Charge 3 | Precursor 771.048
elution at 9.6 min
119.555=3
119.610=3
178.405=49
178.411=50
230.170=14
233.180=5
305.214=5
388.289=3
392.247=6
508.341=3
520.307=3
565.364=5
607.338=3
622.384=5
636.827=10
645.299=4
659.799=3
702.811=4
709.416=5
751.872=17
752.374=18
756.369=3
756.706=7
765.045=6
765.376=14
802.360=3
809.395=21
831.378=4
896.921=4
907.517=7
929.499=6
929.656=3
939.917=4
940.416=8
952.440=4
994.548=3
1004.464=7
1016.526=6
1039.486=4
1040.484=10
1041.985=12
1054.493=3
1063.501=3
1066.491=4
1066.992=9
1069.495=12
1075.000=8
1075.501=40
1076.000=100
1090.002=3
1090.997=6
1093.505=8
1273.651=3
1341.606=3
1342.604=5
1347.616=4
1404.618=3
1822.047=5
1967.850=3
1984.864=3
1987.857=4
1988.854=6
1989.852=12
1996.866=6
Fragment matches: 1273.651 [y8], 809.395 [y11²⁺], 392.247 [b1], 520.307 [b3], 607.338 [b4], 765.045 [precursor-H2O³⁺], 765.376 [precursor-NH3³⁺], 305.214 [tag ion]
Suggested sequence: [+304.2071]-SGASSSEQNNNSYETK[+304.2071], fairly high
Mods: a TMTpro tag on the N-terminus and a TMTpro tag on K16; Theoretical neutral mass: 2310.1221 Da; Intensity explained: 10%; Backbone bonds with an ion: 5 of 15; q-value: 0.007; Measured neutral mass: 2310.122 Da

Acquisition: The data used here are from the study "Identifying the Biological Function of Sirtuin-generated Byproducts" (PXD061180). The biological source of the sample is Homo sapiens. Conditions of this sample: strain: HCT116; material: cell lysate; extract: soluble fraction after 48-58 °C heat gradient; multiplexed treatments: water control, O-acetyl-ADP-ribose, ADP-ribose, nicotinamide, NAD, AMP (1 mM each). Enzyme used for proteolysis: trypsin. Which instrument and fragmentation? Orbitrap Fusion Lumos and HCD.